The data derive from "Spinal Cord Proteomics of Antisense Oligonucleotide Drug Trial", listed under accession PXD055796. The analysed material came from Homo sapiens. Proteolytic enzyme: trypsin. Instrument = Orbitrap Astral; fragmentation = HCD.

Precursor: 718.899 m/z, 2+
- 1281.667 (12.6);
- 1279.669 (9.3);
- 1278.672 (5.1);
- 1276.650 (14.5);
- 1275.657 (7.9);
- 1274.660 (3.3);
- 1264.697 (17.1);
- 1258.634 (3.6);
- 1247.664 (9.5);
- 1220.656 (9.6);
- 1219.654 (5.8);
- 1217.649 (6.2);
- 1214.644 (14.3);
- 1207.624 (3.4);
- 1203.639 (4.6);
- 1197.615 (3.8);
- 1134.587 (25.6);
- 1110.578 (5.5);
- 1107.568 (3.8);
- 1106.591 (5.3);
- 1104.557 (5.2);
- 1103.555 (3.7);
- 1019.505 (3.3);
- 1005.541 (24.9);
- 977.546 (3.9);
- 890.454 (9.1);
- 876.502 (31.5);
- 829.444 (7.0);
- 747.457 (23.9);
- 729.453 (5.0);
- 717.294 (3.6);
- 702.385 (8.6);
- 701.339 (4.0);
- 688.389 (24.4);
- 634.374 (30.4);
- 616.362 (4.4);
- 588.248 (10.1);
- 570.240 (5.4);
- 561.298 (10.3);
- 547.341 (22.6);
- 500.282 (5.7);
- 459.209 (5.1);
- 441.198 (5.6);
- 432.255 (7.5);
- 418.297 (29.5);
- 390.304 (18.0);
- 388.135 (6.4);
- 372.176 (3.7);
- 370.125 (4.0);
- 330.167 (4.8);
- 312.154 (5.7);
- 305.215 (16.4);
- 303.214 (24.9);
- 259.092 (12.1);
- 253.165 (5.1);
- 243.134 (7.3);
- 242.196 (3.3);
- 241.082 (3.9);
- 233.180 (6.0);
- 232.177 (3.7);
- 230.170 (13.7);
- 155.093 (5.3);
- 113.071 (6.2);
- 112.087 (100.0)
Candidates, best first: {"[TMTpro]-LESTLDGLER": 0.90}
Theoretical neutral mass: 1435.7843 Da
Organism: Homo sapiens
Measured neutral mass: 1435.783 Da
Peak labels: 112.087: immonium R-NH3 | 305.215: whole tag | 390.304: a1 | 418.297: b1 | 547.341: b2 | 616.362: b3-H2O | 634.374: b3 | 702.385: y6 | 890.454: y8 | 1019.505: y9